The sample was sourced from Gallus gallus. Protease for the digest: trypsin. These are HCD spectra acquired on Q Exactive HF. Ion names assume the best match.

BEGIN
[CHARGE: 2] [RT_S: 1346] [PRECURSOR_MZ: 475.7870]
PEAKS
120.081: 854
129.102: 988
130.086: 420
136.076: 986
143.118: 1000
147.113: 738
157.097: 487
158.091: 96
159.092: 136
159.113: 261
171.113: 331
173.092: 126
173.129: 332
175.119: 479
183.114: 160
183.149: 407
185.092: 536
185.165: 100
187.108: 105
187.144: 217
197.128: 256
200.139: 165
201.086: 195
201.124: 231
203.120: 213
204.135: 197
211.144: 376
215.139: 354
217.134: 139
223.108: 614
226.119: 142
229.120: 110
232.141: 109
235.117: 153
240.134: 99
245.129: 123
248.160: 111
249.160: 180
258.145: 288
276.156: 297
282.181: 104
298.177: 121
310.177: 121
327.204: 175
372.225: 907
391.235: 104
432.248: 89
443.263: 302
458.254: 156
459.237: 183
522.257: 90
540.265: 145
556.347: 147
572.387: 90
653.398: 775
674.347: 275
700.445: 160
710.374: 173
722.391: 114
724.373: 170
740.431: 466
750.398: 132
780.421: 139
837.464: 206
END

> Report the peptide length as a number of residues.
10 amino acid residues.

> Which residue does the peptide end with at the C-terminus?
It is lysine (K).

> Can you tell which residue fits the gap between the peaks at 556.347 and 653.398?
The peaks are 97.051 apart, matching proline (P) with residue mass 97.053.

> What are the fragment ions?
* 147.11 = y1
* 372.23 = y4
* 443.26 = y5
* 556.35 = y6
* 653.40 = y7
* 327.20 = y7++
* 740.43 = y8
* 211.14 = b2
* 298.18 = b3
* 129.10 = y1-H2O
* 130.09 = y1-NH3
* 200.14 = y2-H2O
* 201.12 = y2-NH3
* 258.15 = y3-NH3
* 183.15 = a2
* 226.12 = int APG
* 282.18 = int PLA

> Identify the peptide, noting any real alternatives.
LPSPLAPGAK (firm)

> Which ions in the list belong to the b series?
b2 and b3.

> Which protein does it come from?
Dolichyl-diphosphooligosaccharide--protein glycosyltransferase subunit 1 (A0A8V1AFT8), residues 202 to 211 (not unique: other genes encoding it, 1).